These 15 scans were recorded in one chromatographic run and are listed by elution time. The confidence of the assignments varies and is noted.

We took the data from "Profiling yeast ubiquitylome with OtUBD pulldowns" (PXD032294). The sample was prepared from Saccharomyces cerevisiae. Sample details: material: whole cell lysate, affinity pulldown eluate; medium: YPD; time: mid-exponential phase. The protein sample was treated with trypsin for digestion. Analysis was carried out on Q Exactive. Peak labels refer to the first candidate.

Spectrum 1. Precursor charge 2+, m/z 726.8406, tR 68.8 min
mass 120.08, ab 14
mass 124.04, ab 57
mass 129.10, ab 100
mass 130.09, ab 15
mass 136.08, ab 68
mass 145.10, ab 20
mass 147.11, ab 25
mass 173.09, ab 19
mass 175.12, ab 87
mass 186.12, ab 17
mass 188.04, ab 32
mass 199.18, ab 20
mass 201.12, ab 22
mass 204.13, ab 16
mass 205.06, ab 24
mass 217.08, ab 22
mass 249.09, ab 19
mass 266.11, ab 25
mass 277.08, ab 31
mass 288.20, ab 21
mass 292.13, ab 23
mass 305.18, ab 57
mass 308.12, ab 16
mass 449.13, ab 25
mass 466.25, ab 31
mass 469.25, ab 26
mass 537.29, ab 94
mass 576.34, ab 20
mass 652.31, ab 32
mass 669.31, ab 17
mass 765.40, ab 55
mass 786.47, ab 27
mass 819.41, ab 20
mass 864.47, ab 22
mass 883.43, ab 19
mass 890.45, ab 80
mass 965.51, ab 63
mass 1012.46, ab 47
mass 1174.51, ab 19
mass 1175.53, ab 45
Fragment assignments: y1 at 147.11; y2 at 204.13; y3 at 305.18; y6 at 576.34; y8 at 819.41; y9 at 890.45; b2 at 205.06; b4 at 449.13; y1-H2O at 129.10; y1-NH3 at 130.09; y2-H2O at 186.12
Proposed peptides:
  GM[Oxidation]EDIANETGLTGK isolated at M+1 - 0.99
Monoisotopic mass: 1450.6610 Da
Backbone bonds with an ion: 8 of 13
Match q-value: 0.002
Protein match: TATA-binding protein-associated factor MOT1 (MOT1, P32333)
Observed mass: 1451.667 Da (M+1 peak)

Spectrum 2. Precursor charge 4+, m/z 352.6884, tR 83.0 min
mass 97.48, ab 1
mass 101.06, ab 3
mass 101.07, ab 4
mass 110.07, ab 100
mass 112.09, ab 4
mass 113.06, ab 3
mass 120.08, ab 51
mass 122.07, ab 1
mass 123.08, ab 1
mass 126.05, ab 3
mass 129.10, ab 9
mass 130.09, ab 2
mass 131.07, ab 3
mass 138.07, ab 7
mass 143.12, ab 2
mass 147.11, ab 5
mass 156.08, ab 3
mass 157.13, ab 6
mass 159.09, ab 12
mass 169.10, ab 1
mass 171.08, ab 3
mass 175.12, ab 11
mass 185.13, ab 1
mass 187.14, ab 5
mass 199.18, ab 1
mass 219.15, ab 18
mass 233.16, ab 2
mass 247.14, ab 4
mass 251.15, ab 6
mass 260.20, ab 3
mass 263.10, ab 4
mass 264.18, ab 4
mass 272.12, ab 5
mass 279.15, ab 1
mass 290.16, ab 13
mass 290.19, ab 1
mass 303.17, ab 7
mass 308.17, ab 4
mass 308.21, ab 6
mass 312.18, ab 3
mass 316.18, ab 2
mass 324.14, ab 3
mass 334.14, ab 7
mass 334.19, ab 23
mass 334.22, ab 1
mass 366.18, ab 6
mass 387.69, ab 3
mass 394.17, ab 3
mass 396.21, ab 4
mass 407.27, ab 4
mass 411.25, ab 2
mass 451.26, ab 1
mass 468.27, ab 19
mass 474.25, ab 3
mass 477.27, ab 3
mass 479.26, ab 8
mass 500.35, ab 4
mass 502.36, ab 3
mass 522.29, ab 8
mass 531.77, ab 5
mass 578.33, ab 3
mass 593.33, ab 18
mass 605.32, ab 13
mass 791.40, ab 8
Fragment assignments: y1 at 175.12; y2 at 312.18; y3 at 411.25; y4 at 468.27; y5 at 605.32; y5^2 at 303.17; y6 at 791.40; y6^2 at 396.21; y8^2 at 474.25; y9^2 at 531.77; b2 at 247.14; y6-NH3^2 at 387.69; a2 at 219.15; internal VN[Deamidated]G at 272.12; internal WH at 324.14; Imm-H at 110.07; Imm-R-NH3 at 112.09; Imm-F at 120.08; Imm-W at 159.09
Proposed peptides:
  VFVN[Deamidated]GVWHGVHR - 0.90
Monoisotopic mass: 1406.7208 Da
Backbone bonds with an ion: 9 of 11
Protein match: DNA-directed RNA polymerase II subunit RPB2 (RPB2, P08518)
Observed mass: 1406.724 Da

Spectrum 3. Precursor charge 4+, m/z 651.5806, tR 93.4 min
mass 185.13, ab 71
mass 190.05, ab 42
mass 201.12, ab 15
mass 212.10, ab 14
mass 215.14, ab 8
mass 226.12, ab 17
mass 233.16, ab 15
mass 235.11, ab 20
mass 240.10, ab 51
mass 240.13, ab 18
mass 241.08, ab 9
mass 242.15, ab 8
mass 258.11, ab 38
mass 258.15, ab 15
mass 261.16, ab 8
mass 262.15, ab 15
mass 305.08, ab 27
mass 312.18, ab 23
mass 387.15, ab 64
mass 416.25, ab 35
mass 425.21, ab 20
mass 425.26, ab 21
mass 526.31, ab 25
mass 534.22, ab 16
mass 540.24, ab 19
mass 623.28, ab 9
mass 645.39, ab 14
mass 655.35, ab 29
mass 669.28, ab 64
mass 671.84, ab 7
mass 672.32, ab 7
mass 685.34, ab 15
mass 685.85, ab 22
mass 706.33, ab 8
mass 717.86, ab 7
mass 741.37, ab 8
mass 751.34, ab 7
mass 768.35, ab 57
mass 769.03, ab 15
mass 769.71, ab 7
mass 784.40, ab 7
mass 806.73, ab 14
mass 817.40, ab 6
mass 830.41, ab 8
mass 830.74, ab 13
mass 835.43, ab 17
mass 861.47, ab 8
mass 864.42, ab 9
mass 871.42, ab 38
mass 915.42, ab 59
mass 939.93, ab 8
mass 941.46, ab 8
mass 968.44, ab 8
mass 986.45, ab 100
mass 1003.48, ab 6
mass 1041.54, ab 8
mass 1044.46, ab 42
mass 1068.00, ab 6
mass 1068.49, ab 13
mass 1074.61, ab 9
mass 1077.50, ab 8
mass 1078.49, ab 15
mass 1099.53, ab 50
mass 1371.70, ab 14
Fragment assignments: y2 at 312.18; y3 at 425.26; y4 at 526.31; y5 at 655.35; y6 at 784.40; y7 at 871.42; y8 at 986.45; y9 at 1099.53; y13^2 at 817.40; y16^2 at 1003.48; y17^2 at 1068.00; y19^3 at 769.03; y20^3 at 806.73; y21^3 at 830.41; b2 at 185.13; y8-H2O at 968.44; internal ALG at 242.15; y21^3 M+1 at 830.74
Proposed peptides:
  IALGLEKEDYENKIDSEETLHR isolated at M+1 - 0.98
Monoisotopic mass: 2601.2922 Da
Backbone bonds with an ion: 14 of 21
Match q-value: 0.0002
Protein match: Transcription initiation factor TFIID subunit 4 (TAF4, P50105)
Observed mass: 2602.293 Da (M+1 peak)

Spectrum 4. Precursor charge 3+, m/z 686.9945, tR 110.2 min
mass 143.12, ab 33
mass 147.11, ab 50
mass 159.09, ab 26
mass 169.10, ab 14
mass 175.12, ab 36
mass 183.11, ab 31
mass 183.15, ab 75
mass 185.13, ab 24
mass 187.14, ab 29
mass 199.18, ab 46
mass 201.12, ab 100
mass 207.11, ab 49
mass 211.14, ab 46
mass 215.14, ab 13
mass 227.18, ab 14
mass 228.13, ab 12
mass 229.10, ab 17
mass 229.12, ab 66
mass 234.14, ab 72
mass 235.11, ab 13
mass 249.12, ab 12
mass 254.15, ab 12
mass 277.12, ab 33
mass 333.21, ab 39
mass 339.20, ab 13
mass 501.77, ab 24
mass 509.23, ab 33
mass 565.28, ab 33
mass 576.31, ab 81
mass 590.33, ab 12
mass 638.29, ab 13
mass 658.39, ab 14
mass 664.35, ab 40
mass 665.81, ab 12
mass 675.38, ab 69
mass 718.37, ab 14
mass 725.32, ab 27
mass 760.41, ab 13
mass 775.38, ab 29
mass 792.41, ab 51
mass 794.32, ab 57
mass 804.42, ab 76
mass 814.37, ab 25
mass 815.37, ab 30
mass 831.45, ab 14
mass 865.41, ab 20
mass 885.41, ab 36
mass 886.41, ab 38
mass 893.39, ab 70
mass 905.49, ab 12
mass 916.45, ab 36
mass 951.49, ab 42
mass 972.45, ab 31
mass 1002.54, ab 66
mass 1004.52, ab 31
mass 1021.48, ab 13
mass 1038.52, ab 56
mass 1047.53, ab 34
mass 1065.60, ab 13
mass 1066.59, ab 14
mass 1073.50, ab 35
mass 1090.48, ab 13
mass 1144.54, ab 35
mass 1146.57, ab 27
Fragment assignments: y1 at 147.11; y2 at 234.14; y3 at 333.21; y5 at 576.31; y6 at 675.38; y7 at 804.42; y8 at 951.49; y9 at 1038.52; b7 at 794.32; b8 at 893.39; b10-H2O at 1090.48; Imm-W at 159.09
Proposed peptides:
  KYNESN[Deamidated]GVQSFEVGWVSK - 0.75
  KYN[Deamidated]ESNGVQSFEVGWVSK - 0.20
These differ only in where the modification sits.
Protein match: Probable ATP-dependent RNA helicase DHR1 (ECM16, Q04217)
Observed mass: 2057.962 Da

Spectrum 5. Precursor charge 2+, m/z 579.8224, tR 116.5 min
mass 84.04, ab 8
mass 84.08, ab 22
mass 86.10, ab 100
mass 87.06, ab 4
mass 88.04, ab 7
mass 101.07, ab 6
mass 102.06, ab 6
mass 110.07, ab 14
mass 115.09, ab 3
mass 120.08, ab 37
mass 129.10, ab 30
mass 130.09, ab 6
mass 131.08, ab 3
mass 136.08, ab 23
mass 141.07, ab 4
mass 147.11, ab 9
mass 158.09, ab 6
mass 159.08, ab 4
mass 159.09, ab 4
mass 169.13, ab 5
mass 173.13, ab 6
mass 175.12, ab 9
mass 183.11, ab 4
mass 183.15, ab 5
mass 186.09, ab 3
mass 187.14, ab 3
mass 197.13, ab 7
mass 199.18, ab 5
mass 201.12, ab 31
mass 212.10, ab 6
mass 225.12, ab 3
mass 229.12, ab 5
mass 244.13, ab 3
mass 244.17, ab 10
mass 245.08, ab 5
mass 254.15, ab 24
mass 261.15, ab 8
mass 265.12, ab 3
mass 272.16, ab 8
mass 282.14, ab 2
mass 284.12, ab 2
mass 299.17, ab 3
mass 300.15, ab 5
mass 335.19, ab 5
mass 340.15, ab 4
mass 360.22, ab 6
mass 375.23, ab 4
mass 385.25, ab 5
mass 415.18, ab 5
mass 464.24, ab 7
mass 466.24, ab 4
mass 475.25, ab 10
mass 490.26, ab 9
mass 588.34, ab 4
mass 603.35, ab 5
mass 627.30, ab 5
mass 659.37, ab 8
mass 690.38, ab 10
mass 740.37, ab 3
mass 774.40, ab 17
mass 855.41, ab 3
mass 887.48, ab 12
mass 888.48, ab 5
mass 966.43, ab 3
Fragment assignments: y1 at 147.11; y2 at 261.15; y3 at 360.22; y4 at 475.25; y5 at 588.34; y6 at 659.37; y7 at 774.40; y8 at 887.48; b2 at 159.08; b3 at 272.16; y1-H2O at 129.10; y1-NH3 at 130.09; y2-NH3 at 244.13; b2-H2O at 141.07; b3-H2O at 254.15; a2 at 131.08; a3 at 244.17; internal SL-CO at 173.13; internal SL-H2O at 183.11; internal SL at 201.12; internal LN[Deamidated] at 229.12; internal LN[Deamidated]A at 300.15; internal N[Deamidated]AID at 415.18; Imm-K-NH3 at 84.08; Imm-L/I at 86.10; Imm-N at 87.06; Imm-D at 88.04
Proposed peptides:
  ASLLN[Deamidated]AIDVNK - 0.99
Monoisotopic mass: 1157.6292 Da
Backbone bonds with an ion: 9 of 10
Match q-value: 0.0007
Protein match: Protein ECM21 (ECM21, P38167)
Observed mass: 1157.630 Da

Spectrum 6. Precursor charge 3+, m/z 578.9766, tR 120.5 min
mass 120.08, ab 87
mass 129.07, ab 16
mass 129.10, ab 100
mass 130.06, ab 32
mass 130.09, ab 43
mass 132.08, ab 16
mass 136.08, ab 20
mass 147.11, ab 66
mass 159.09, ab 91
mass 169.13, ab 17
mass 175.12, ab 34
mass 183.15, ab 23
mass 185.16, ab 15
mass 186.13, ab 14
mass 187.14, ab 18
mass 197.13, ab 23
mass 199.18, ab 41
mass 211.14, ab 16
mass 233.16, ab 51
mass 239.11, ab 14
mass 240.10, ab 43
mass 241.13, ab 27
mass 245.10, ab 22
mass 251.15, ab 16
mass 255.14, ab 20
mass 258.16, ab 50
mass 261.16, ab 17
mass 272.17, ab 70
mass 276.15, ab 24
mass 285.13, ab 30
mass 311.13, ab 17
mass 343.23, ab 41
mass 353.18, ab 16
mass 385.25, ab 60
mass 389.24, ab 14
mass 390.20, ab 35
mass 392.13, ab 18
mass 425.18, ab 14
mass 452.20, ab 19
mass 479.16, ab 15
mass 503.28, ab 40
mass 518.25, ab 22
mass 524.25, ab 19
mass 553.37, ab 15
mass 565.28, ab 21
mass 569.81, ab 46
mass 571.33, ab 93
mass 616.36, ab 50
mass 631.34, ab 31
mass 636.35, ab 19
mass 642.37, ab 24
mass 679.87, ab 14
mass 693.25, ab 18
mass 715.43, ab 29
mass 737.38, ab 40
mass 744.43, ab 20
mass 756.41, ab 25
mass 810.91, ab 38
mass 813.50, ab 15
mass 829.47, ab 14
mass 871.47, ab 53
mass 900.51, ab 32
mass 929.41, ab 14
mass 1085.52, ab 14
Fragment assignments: y1 at 147.11; y2 at 261.16; y4 at 518.25; y5 at 631.34; y6 at 744.43; y11^2 at 642.37; b3 at 452.20; b4 at 565.28; y1-H2O at 129.10; y1-NH3 at 130.09; Imm-W at 159.09
Proposed peptides:
  WQHIPLSQ[Deamidated]LIEQNK - 0.80
  LFDNTERDILQLEK isolated at M+1 - 0.10
  WQHIPLSQLIEQNK isolated at M+1 - 0.05
Protein match: Protein SDS24 (SDS24, P38314)
Observed mass: 1733.908 Da

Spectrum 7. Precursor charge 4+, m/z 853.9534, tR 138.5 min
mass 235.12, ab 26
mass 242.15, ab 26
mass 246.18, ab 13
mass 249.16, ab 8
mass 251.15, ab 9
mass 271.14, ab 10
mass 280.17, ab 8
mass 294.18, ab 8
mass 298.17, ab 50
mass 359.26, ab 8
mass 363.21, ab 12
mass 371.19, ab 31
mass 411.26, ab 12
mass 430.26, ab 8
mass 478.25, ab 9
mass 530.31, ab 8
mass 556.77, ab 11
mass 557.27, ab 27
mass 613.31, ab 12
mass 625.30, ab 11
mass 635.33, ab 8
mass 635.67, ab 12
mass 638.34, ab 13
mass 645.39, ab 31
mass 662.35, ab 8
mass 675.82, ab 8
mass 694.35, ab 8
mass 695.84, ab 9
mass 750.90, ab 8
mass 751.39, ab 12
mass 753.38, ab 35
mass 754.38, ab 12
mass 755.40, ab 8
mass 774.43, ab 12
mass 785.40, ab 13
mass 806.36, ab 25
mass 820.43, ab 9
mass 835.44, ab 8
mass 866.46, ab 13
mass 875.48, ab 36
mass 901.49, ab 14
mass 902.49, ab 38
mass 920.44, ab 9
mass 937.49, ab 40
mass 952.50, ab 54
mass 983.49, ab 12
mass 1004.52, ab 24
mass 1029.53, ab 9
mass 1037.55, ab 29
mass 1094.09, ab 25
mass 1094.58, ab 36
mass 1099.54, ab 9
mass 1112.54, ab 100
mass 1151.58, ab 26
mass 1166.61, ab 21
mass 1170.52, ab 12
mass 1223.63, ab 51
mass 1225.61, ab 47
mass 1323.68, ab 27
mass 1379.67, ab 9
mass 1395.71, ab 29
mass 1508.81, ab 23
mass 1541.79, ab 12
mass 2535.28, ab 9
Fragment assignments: y2 at 246.18; y3 at 359.26; y6 at 645.39; y7 at 774.43; y8 at 875.48; y9 at 1004.52; y10 at 1151.58; y13 at 1541.79; y14^2 at 835.44; y16^2 at 952.50; y16^3 at 635.33; y18^2 at 1037.55; y19^2 at 1094.09; b3 at 298.17; b4 at 411.26; b8 at 820.43; b9 at 983.49; b10 at 1112.54; b10^2 at 556.77; b11 at 1225.61; b11^2 at 613.31; b13 at 1395.71; b14 at 1508.81; b3-H2O at 280.17; b5-H2O at 530.31; internal PH at 235.12; internal QL at 242.15; internal LH at 251.15; internal PHK at 363.21; b10^2 M+1 at 557.27; y16^3 M+1 at 635.67
Proposed peptides:
  SPILHNTGYEILGLPHKFDKFETESAQLVK isolated at M+1 - 0.99
Monoisotopic mass: 3410.7874 Da
Backbone bonds with an ion: 18 of 29
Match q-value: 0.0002
Protein match: Pentafunctional AROM polypeptide (ARO1, P08566)
Observed mass: 3411.784 Da (M+1 peak)

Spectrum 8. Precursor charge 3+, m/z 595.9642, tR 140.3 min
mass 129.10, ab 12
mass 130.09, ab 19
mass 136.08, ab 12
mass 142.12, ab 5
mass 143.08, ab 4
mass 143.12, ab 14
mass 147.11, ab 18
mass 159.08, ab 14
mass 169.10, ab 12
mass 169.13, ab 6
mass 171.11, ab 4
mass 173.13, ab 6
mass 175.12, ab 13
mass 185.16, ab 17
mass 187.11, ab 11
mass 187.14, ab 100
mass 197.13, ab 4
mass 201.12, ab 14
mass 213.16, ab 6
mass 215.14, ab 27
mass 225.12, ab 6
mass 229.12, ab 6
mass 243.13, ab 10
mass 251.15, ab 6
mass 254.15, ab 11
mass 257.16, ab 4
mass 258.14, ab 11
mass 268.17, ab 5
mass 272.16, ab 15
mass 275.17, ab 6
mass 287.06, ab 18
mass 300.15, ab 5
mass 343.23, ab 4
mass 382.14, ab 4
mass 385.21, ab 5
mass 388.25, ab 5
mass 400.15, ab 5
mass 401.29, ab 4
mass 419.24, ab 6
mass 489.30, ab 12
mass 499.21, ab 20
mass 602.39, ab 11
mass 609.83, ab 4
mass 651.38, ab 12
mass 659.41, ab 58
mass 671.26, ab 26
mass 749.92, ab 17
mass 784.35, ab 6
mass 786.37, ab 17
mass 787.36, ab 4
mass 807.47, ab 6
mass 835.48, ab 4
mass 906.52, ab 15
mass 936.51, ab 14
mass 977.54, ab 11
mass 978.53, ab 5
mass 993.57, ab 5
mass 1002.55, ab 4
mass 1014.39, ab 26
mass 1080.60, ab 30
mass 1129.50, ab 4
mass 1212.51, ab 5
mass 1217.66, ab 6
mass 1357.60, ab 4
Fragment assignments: y1 at 147.11; y2 at 275.17; y3 at 388.25; y4 at 489.30; y5 at 602.39; y6 at 659.41; y9 at 1002.55; b2 at 287.06; b3 at 400.15; b4 at 499.21; b6 at 671.26; b7 at 784.35; b9 at 1014.39; y1-H2O at 129.10; y1-NH3 at 130.09; y2-H2O at 257.16; y2-NH3 at 258.14; b3-H2O at 382.14; internal GIT-H2O at 254.15; internal GIT at 272.16; internal LVN[Deamidated]G at 385.21
Proposed peptides:
  HC[Methylthio]LVN[Deamidated]GLDDIGITLQK - 0.95
Monoisotopic mass: 1784.8801 Da
Backbone bonds with an ion: 12 of 15
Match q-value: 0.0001
Protein match: 3-isopropylmalate dehydratase (LEU1, P07264)
Observed mass: 1784.871 Da

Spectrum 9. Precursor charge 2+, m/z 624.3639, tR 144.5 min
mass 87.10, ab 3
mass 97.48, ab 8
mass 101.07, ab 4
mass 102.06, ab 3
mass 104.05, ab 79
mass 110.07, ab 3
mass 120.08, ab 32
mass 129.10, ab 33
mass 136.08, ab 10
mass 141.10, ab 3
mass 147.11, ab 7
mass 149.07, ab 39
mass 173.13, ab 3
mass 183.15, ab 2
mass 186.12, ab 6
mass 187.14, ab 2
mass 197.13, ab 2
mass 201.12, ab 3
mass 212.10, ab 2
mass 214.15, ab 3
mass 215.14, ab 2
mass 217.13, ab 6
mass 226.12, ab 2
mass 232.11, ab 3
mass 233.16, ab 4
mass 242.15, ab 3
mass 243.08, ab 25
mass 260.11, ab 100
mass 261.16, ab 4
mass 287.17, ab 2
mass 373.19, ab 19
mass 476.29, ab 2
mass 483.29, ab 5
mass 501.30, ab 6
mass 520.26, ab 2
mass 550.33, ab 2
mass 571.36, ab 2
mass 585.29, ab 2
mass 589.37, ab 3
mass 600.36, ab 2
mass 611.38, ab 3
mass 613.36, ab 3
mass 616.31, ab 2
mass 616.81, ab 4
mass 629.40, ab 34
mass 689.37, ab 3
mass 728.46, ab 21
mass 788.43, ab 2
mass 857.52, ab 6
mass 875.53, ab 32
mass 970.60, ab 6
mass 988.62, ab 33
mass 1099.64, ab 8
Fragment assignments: y1 at 147.11; y3 at 287.17; y5 at 501.30; y6 at 629.40; y7 at 728.46; y8 at 875.53; y9 at 988.62; b2 at 260.11; b3 at 373.19; b4 at 520.26; y1-H2O at 129.10; y2-H2O at 186.12; y5-H2O at 483.29; y5-H2O^2 at 242.15; y6-H2O at 611.38; y8-H2O at 857.52; y9-H2O at 970.60; b2-NH3 at 243.08; a2 at 232.11; internal TL-CO at 187.14; internal LT[Dehydrated] at 197.13; internal TL at 215.14; internal IF-CO at 233.16; internal IF at 261.16; internal FVKT at 476.29; Imm-Q at 101.07; Imm-M at 104.05; Imm-F at 120.08
Proposed peptides:
  MQIFVKTLT[Dehydrated]GK - 0.65
  MQIFVKT[Dehydrated]LTGK - 0.20
These differ only in where the modification sits.
Observed mass: 1246.713 Da

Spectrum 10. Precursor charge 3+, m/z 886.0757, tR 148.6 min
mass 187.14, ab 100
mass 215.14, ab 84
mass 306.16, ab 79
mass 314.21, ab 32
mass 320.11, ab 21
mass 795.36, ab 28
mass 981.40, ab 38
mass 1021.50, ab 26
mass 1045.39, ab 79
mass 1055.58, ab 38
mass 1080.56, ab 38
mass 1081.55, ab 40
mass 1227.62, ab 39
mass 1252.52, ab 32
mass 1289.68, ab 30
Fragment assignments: y2 at 306.16; y6 at 795.36; y8 at 1045.39; b2 at 215.14; b3 at 314.21; b10 at 1080.56; b11 at 1227.62; y8-CH4SO at 981.40; a2 at 187.14
Proposed peptides:
  TLVLVSHSQDFLN[Deamidated]GVC[Methylthio]TNM[Oxidation]IDMR - 0.85
Monoisotopic mass: 2655.2165 Da
Backbone bonds with an ion: 7 of 22
Protein match: ABC transporter ATP-binding protein ARB1 (ARB1, P40024)
Observed mass: 2655.205 Da

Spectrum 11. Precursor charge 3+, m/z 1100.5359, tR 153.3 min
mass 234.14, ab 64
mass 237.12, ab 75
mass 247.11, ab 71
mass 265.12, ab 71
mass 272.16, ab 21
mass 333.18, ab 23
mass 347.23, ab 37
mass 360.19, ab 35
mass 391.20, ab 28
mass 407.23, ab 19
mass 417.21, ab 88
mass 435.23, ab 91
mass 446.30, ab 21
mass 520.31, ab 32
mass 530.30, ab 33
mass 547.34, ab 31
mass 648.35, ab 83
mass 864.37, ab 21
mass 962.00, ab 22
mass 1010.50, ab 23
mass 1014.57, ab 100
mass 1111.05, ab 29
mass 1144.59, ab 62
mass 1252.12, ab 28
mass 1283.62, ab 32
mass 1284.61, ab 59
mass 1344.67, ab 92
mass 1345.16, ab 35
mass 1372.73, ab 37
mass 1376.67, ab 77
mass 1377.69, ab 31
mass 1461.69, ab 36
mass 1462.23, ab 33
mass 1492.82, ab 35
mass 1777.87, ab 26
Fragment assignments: y2 at 234.14; y3 at 347.23; y4 at 446.30; y5 at 547.34; y10 at 1144.59; y19^2 at 1111.05; y24^2 at 1376.67; y26^2 at 1461.69; b2 at 265.12; b4 at 435.23; b2-H2O at 247.11; b3-H2O at 360.19; b4-H2O at 417.21; b5-H2O at 530.30; a2 at 237.12; internal TIG at 272.16
Proposed peptides:
  YTIGLGQTNMSFVN[Deamidated]DREDIYSM[Oxidation]SLTVLSK - 0.25
  YTIGLGQTNMSFVNDREDIYSM[Oxidation]SLTVLSK isolated at M+1 - 0.05
Observed mass: 3298.586 Da

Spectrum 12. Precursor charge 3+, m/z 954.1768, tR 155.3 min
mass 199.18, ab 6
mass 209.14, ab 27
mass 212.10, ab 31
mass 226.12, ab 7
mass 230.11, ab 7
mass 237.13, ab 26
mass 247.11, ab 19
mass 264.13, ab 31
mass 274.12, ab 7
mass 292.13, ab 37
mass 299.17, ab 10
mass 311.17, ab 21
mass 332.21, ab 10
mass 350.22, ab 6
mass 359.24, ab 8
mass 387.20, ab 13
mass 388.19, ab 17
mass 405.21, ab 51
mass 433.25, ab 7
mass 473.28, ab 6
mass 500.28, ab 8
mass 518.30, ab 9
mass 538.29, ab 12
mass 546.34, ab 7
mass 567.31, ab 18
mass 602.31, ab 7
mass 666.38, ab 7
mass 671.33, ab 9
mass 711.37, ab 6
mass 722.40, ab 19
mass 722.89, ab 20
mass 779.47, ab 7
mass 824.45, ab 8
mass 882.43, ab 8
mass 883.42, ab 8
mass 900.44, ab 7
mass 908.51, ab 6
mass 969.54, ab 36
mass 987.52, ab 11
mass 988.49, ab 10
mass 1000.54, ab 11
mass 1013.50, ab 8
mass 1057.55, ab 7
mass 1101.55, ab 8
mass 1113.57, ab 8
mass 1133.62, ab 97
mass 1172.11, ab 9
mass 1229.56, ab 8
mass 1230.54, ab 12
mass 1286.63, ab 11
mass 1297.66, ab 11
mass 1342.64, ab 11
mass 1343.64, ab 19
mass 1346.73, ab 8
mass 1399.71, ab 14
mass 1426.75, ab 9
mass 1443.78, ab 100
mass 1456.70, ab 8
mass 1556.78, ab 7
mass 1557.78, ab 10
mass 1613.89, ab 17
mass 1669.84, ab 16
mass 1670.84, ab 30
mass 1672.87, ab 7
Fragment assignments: y4 at 538.29; y5 at 666.38; y6 at 779.47; y7 at 908.51; y9 at 1133.62; y9^2 at 567.31; y11 at 1346.73; y12 at 1443.78; y12^2 at 722.40; y14 at 1613.89; y19^2 at 1057.55; y21^2 at 1172.11; b2 at 292.13; b3 at 405.21; b4 at 518.30; y12-NH3 at 1426.75; b2-H2O at 274.12; b3-H2O at 387.20; b3-NH3 at 388.19; b4-H2O at 500.28; b5-NH3 at 602.31; b10-H2O at 1101.55; b12-H2O at 1286.63; b13-H2O at 1399.71; a2 at 264.13; internal PN at 212.10; internal PQ at 226.12; internal TQ at 230.11; internal IQG at 299.17; internal PNV at 311.17; internal PQELKD at 711.37; y12^2 M+1 at 722.89
Proposed peptides:
  QYLITQN[Deamidated]GSIQGLPNVPQELKDLYK - 0.55
  QYLITQNGSIQ[Deamidated]GLPNVPQELKDLYK - 0.10
These differ only in where the modification sits.
Observed mass: 2859.509 Da

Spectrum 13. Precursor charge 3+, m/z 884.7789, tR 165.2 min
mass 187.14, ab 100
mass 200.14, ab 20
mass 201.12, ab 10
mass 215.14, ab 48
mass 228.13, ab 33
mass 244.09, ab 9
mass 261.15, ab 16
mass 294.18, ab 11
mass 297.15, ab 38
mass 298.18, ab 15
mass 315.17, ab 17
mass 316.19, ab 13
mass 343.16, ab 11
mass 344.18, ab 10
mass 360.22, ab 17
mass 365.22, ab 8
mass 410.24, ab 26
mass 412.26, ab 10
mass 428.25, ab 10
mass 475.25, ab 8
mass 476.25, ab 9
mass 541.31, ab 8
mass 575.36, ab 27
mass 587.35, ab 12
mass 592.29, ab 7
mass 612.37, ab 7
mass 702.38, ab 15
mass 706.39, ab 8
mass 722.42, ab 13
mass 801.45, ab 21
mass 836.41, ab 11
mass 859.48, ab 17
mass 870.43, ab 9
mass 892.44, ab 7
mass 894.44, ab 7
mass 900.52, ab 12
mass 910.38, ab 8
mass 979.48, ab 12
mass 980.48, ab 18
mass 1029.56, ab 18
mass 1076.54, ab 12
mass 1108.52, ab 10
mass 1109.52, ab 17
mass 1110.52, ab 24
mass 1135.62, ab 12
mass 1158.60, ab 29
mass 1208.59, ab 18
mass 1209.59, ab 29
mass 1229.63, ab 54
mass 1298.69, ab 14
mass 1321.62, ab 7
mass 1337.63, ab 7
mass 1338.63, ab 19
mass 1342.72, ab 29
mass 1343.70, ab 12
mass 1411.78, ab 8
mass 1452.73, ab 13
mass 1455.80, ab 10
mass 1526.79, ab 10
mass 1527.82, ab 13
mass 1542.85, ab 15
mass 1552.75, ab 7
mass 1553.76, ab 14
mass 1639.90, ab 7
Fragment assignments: y2 at 294.18; y3 at 365.22; y5 at 575.36; y6 at 722.42; y7 at 859.48; y9 at 1135.62; y10 at 1298.69; y11 at 1411.78; y11^2 at 706.39; y12 at 1526.79; y13 at 1639.90; b2 at 215.14; a2 at 187.14
Proposed peptides:
  TLSDM[Oxidation]GLDYLDLYYIHFPIAFK isolated at M+1 - 0.99
Monoisotopic mass: 2650.3029 Da
Backbone bonds with an ion: 11 of 21
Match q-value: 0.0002
Protein match: NADPH-dependent aldose reductase GRE3 (GRE3, P38715)
Observed mass: 2651.315 Da (M+1 peak)

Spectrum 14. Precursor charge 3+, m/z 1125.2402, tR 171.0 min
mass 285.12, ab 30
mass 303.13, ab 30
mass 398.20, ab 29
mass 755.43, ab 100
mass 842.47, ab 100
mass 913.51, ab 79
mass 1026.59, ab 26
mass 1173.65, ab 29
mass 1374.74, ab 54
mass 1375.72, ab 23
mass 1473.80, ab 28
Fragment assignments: y6 at 755.43; y7 at 842.47; y8 at 913.51; y9 at 1026.59; y10 at 1173.65; y12 at 1374.74; y13 at 1473.80; b3 at 303.13; b3-H2O at 285.12; b4-H2O at 398.20
Proposed peptides:
  SNTLPLSQYYVC[Methylthio]GLTGGVVNSFLASPIEQIR isolated at M+1 - 0.90
Monoisotopic mass: 3371.6894 Da
Backbone bonds with an ion: 8 of 30
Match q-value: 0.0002
Protein match: Carrier protein YMC2, mitochondrial (YMC2, P38087)
Observed mass: 3372.699 Da (M+1 peak)

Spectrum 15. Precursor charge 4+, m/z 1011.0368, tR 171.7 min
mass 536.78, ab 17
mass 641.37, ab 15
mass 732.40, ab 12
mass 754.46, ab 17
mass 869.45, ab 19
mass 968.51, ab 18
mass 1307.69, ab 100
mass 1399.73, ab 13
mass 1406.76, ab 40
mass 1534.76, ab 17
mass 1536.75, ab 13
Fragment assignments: y8 at 869.45; y9 at 968.51; y12 at 1307.69; y13 at 1406.76; b6 at 641.37; b7 at 754.46; b10^2 at 536.78; b14 at 1534.76
Proposed peptides:
  RGSVQLLGNM[Oxidation]AYLDPTQLSASLSTIVPEIVGVLNDSHK isolated at M+2 - 0.60
Observed mass: 4040.118 Da (M+2 peak)